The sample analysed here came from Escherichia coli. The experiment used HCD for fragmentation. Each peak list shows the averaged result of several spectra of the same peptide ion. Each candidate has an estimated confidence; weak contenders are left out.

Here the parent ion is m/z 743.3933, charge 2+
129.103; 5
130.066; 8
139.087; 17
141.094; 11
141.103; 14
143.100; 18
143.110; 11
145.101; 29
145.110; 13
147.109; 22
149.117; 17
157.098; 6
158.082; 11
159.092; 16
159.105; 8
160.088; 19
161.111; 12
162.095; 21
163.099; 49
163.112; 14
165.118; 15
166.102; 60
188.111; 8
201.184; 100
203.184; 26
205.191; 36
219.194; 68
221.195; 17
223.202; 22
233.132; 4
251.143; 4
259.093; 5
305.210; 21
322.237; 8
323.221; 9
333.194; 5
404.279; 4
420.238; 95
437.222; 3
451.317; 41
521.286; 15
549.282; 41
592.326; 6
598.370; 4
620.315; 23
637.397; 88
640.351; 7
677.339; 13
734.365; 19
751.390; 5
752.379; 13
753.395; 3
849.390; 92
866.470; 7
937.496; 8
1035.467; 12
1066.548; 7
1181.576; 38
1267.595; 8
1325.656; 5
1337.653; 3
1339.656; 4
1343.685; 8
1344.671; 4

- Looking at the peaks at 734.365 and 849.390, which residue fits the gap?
  The spacing of 115.025 matches asparagine (N) with deamidation, whose residue mass is 115.027.

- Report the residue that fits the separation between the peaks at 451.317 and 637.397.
  The gap is 186.080, which matches tryptophan (W), residue mass 186.079.

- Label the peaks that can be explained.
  {"451.317": "y(1)", "637.397": "y(2)", "866.470": "y(5)", "937.496": "y(6)", "1066.548": "y(7)", "420.238": "b(1)", "549.282": "b(2)", "620.315": "b(3)", "677.339": "b(4)", "734.365": "b(5)", "849.390": "b(6)", "1035.467": "b(7)", "521.286": "a(2)", "592.326": "a(3)", "159.092": "imm(W)", "305.210": "whole tag"}

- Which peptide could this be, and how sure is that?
  1. [iTRAQ8plex]-DEAGGN[Deamidated]WK[iTRAQ8plex] - 99%

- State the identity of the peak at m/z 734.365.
  m/z 734.365, ion b(5), the first 5 residues (DEAGG), charge 1+.